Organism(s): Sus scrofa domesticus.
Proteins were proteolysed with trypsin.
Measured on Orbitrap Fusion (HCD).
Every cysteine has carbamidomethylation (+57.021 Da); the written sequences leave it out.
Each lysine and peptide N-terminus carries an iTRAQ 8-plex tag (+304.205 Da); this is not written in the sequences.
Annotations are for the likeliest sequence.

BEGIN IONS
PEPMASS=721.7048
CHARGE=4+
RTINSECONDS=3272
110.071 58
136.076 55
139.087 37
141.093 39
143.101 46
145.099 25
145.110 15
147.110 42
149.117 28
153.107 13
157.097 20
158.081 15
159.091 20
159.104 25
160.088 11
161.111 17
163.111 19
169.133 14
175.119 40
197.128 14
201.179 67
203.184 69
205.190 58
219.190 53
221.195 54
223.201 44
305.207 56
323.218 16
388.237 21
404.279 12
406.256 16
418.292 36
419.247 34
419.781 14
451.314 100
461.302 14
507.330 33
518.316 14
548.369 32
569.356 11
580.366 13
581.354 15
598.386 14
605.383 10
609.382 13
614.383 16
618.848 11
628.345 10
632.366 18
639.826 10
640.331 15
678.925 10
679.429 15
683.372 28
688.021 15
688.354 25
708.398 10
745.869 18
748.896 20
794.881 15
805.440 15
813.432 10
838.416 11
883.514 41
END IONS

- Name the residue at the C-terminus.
  Lysine [K].

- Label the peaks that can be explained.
  - imm. Y, 136.076
- cleaved tag, 305.207
- b1, 418.292
- y1, 451.314
- b3^2+, 507.330
- b2, 581.354
- y2, 598.386
- b5^2+, 605.383
- b6^2+, 678.925
- b6^2+ M+1, 679.429
- y5, 883.514

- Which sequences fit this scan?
  LYKPVFVLKPTSFK (prob. 0.99)

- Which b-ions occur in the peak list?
  b1, b2, b3, b5 and b6.

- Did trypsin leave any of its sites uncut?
  There are none.